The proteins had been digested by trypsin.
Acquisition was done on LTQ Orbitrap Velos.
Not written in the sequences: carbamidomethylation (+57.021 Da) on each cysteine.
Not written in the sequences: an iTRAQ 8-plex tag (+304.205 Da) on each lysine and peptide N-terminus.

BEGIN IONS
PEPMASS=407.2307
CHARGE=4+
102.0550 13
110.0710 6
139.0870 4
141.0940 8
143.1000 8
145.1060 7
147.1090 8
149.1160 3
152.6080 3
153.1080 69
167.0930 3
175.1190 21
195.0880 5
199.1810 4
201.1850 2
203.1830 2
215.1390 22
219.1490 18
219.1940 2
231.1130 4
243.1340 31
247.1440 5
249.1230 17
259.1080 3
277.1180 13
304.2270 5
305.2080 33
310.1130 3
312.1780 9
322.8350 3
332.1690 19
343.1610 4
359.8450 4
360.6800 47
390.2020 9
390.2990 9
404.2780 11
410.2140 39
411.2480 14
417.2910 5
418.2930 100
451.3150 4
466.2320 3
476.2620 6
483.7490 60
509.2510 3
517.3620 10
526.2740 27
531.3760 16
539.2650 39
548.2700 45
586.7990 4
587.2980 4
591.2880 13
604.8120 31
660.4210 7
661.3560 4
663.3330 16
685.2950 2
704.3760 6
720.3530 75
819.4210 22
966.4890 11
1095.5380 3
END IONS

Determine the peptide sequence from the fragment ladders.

Precursor at m/z 407.2307 and 4+, hence neutral mass 1624.894 Da.

y ladder from the C-terminus, baseline water + proton = 19.018:
y1 175.1190: +156.1012 = R
y2 312.1780: +137.0590 = H
y3 411.2480: +99.0700 = V
y4 526.2740: +115.0260 = D
y5 663.3330: +137.0590 = H
y6 720.3530: +57.0200 = G
y7 819.4210: +99.0680 = V
y8 966.4890: +147.0680 = F
y9 1095.5380: +129.0490 = E
Last y ion to whole peptide (MH+): 530.36 = a gap consistent with L/I + L/I, after taking off the terminal +304.21

b series | from N-terminus | start H+ (1.007):
b1 418.2930: +417.2857 = L/I with the terminal +304.21
b2 531.3760: +113.0830 = L/I
b3 660.4210: +129.0450 = E

Sequence matched: ILEFVGHDVHR (theoretical mass 1624.899 Da). Note that the steps do not separate L from I.

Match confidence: 0.99
Fragment ions: 102.0550: Imm-E, 110.0710: Imm-H, 167.0930: internal GH-CO, 175.1190: y1, 195.0880: internal GH, 215.1390: internal LE-CO, 219.1490: internal FV-CO, 243.1340: internal LE, 247.1440: internal FV, 249.1230: internal EF-CO, 259.1080: internal EF-H2O, 277.1180: internal EF, 310.1130: internal GHD, 312.1780: y2, 322.8350: y8^3, 332.1690: y5^2, 360.6800: y6^2, 390.2020: internal LEF, 390.2990: a1, 410.2140: y7^2, 411.2480: y3, 418.2930: b1, 483.7490: y8^2, 509.2510: y4-NH3, 526.2740: y4, 531.3760: b2, 539.2650: y9-H2O^2, 548.2700: y9^2, 604.8120: y10^2, 660.4210: b3, 663.3330: y5, 720.3530: y6, 819.4210: y7, 966.4890: y8, 1095.5380: y9